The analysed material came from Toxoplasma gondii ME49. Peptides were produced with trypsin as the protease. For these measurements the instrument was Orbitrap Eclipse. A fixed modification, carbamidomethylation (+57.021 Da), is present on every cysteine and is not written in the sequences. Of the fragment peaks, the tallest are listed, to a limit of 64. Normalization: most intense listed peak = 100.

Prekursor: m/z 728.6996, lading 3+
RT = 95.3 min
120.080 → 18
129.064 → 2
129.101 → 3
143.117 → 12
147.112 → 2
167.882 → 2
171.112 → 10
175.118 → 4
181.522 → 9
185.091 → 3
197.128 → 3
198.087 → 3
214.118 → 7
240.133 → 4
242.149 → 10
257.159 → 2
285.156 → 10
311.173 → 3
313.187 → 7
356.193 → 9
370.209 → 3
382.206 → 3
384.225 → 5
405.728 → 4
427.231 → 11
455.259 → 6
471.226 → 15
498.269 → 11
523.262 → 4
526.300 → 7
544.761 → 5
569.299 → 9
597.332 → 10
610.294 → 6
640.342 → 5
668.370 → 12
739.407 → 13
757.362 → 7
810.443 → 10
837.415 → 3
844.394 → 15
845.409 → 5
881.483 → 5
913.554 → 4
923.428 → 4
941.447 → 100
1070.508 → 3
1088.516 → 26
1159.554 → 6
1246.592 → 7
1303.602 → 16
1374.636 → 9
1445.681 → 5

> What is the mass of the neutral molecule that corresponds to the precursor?
Multiplying (m/z − 1.00728) by 3 gives a neutral mass of 2183.077 Da.

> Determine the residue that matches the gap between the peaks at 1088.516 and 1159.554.
Spacing 71.038 -> alanine (A), residue mass 71.037.

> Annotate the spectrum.
175.118	y1+ +R
523.262	y5+
610.294	y6+ +S
757.362	y7+ +F
844.394	y8+ +S
941.447	y9+ +P
471.226	y9++
1088.516	y10+ +F
544.761	y10++
1159.554	y11+ +A
1246.592	y12+ +S
1303.602	y13+ +G
1374.636	y14+ +A
1445.681	y15+ +A
171.112	b2+ +AV
242.149	b3+ +A
313.187	b4+ +A
384.225	b5+ +A
455.259	b6+ +A
526.300	b7+ +A
597.332	b8+ +A
668.370	b9+ +A
739.407	b10+ +A
810.443	b11+ +A
881.483	b12+ +A
923.428	y9-H2O+
1070.508	y10-H2O+
143.117	a2+
129.064	internal AG
185.091	internal PS
214.118	internal AAA
285.156	internal AAAA
120.080	F immonium

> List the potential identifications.
AVAAAAAAAAAAGSAFPSFSSFGGR
How sure: 0.99